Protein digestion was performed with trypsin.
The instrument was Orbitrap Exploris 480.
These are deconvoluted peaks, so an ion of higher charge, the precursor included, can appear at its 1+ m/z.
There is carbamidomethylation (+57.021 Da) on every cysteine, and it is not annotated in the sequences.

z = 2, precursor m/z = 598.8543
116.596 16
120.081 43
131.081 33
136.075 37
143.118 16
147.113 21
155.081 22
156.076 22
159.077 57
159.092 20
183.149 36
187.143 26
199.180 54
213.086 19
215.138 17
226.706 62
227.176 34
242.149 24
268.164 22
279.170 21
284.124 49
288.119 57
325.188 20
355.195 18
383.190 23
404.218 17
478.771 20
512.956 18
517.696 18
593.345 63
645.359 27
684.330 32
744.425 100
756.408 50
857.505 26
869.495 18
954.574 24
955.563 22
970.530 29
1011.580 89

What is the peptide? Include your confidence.
ILTIYPQVLH, near certain, 99%

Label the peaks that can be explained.
156.08 y(1), 593.35 y(5), 756.41 y(6), 869.50 y(7), 970.53 y(8), 227.18 b(2), 199.18 a(2), 325.19 internal PQV, 136.08 imm(Y)

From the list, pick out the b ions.
b2.